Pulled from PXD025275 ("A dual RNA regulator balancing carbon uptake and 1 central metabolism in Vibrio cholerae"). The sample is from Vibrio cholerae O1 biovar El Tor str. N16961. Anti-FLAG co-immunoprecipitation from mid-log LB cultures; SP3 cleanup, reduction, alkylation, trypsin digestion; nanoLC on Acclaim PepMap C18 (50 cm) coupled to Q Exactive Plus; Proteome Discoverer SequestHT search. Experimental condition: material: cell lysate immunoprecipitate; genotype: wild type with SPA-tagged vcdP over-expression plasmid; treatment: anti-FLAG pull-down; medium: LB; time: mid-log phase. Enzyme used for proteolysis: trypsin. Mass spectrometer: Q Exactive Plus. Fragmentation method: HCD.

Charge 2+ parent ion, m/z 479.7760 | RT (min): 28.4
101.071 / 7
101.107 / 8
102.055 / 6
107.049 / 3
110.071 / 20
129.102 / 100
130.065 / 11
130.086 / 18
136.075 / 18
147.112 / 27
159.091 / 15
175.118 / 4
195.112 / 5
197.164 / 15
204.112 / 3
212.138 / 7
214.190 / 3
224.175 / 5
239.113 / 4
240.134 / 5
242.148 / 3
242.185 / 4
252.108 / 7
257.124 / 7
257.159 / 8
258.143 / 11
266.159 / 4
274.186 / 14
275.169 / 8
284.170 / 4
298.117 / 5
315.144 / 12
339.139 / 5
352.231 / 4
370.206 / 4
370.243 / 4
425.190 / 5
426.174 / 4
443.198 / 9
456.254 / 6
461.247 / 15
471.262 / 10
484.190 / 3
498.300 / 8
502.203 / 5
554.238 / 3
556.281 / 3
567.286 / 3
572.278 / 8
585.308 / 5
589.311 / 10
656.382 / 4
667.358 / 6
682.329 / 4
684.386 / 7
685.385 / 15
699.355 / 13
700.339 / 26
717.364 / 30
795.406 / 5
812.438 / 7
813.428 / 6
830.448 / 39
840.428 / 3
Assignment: KIQQWQK
How sure: almost certain
Formula: C44H71N13O11
Precursor error: -2.2 ppm
Backbone bonds with an ion: 6 of 6
Protein match: Ribosomal RNA small subunit methyltransferase E (VC_0469, Q9KUP6)
Protein's organism: Vibrio cholerae
Observed mass: 957.537 Da
Annotated peaks: 147.112 y1, 275.169 y2, 461.247 y3, 589.311 y4, 717.364 y5, 830.448 y6, 242.185 b2, 370.243 b3, 498.300 b4, 684.386 b5, 812.438 b6, 129.102 y1-H2O, 130.086 y1-NH3, 257.159 y2-H2O, 258.143 y2-NH3, 572.278 y4-NH3, 700.339 y5-NH3, 813.428 y6-NH3, 224.175 b2-H2O, 352.231 b3-H2O, 667.358 b5-NH3, 795.406 b6-NH3, 101.107 a1, 214.190 a2, 656.382 a5, 471.262 p-NH3++, 242.148 int. IQ, 257.124 int. QQ, 315.144 int. QW, 370.206 int. IQQ, 443.198 int. QQW, 101.071 Q immonium, 159.091 W immonium